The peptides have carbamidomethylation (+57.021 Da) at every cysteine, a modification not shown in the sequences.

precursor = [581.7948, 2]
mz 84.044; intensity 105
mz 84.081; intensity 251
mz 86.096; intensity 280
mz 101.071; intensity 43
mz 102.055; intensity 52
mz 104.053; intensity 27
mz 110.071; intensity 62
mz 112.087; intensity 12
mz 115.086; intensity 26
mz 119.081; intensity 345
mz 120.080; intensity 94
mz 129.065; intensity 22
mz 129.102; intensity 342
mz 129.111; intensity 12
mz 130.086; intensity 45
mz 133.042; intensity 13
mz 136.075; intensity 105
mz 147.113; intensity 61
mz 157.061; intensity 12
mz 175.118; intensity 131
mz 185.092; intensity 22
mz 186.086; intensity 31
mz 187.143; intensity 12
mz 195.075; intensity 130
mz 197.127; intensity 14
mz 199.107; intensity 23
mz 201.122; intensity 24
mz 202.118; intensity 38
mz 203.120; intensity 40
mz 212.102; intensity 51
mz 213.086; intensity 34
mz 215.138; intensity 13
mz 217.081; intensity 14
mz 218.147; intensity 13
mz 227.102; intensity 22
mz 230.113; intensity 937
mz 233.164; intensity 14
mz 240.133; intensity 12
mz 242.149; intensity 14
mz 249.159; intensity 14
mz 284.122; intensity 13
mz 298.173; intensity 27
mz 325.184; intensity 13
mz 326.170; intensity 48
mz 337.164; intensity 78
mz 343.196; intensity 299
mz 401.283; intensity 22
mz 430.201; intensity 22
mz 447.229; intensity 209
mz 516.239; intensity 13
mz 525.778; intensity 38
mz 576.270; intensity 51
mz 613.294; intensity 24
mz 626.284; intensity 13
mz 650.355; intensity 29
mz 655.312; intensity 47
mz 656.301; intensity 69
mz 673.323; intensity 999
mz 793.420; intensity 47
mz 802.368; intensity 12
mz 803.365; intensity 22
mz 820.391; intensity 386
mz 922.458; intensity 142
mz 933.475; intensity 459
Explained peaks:
imm(E-H2O) 84.04
imm(L/I) 86.10
imm(Q) 101.07
imm(E) 102.06
imm(R-NH3) 112.09
imm(F) 120.08
imm(R) 129.11
y1+ 175.12
internal-PE-CO 199.11
a2+ 202.12
b2-H2O+ 212.10
b2-NH3+ 213.09
internal-PE 227.10
b2+ 230.11
internal-QL 242.15
internal-PEG 284.12
b3-H2O+ 325.18
b3-NH3+ 326.17
y7++ 337.16
b3+ 343.20
y5-NH3+ 430.20
y5+ 447.23
y6+ 576.27
y7-H2O+ 655.31
y7-NH3+ 656.30
y7+ 673.32
y8-NH3+ 803.37
y8+ 820.39
y9+ 933.48
Ranking: {"TQLFPEGGSAR": "99%"}
Modified residues: none | Molecular formula: C50H79N15O17 | Monoisotopic mass: 1161.5778 Da | Bond coverage: 6 of 10 | Observed mass: 1161.575 Da | Order not fixed by the main ion series: T1-Q2, G7-A10

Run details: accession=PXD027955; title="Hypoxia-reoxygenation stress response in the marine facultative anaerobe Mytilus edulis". The specimen is from Mytilus edulis. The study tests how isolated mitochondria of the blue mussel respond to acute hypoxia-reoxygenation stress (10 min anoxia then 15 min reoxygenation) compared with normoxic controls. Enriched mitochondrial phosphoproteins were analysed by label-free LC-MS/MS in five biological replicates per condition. Proteolysis: trypsin. Note that the instrument was Q Exactive.